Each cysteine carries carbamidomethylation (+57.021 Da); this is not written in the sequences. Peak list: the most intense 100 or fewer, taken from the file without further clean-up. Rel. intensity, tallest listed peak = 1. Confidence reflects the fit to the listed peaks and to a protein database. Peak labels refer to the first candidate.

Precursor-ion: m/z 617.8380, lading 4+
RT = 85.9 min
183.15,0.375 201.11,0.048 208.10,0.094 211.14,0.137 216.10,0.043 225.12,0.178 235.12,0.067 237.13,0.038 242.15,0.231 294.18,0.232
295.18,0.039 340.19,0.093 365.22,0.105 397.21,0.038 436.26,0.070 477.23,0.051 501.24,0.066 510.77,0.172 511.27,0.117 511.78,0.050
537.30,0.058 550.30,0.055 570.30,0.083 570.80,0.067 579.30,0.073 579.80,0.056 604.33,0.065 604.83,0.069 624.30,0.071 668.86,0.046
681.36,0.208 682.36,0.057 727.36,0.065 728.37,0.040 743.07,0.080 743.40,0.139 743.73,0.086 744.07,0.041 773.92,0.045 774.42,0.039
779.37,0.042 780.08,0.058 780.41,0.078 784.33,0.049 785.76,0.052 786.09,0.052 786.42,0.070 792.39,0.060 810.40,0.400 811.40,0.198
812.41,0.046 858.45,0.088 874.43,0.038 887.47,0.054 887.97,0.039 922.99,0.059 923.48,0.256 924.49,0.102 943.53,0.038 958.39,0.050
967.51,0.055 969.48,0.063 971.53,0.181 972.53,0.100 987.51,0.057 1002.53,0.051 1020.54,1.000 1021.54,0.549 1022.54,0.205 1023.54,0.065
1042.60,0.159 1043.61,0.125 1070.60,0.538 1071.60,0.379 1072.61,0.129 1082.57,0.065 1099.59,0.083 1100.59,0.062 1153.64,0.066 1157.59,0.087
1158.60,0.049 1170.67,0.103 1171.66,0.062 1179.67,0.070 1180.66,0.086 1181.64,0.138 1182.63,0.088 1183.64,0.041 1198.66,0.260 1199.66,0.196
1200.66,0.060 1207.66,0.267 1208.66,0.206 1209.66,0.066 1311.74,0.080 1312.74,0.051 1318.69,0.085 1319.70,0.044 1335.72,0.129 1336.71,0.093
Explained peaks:
y2 294.18
y3 365.22
y4 436.26
y5 537.30
y7 681.36
y8 810.40
y9 923.48
y10 1020.54
y10^2 510.77
y11 1157.59
y11^2 579.30
y20^3 743.07
y21^3 785.76
b2 242.15
b9 1099.59
b9^2 550.30
b11 1311.74
y8-H2O 792.39
y10-H2O 1002.53
y11-H2O^2 570.30
b2-NH3 225.12
b9-NH3 1082.57
int. PL-CO 183.15
int. PL 211.14
int. QS 216.10
int. HP 235.12
int. VH 237.13
int. PIE 340.19
int. PIEG 397.21
int. SQER 501.24
y2 iso1 295.18
y10^2 iso1 511.27
y10^2 iso2 511.78
y11-H2O^2 iso1 570.80
y11^2 iso1 579.80
y7 iso1 682.36
y20^3 iso1 743.40
y20^3 iso2 743.73
y20^3 iso3 744.07
y21^3 iso1 786.09
y21^3 iso2 786.42
y8 iso1 811.40
y8 iso2 812.41
y9 iso1 924.49
y10 iso1 1021.54
y10 iso2 1022.54
y10 iso3 1023.54
b9 iso1 1100.59
y11 iso1 1158.60
b11 iso1 1312.74
Best match: IQSQERPLFLVHPIEGSTAAFK
Chance of being right: 0.95
Alternatives: IQSQERPFLLVHPIEGSTAAFK - 0.05
Modifications: none | Formula: C113H178N30O32 | Calculated mass: 2467.3223 Da | Precursor error: +0.2 ppm | Intensity explained: 57% | Backbone bonds with an ion: 12 of 21 | Neutral mass: 2467.323 Da | Order not fixed by the main ion series: S3-F9, L10-V11, G16-S17, F21-K22

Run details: The material is from Dicentrarchus labrax. Sample details: material: liver; time: 85 days of feeding. Digestion was done with trypsin. Instrument: Q Exactive.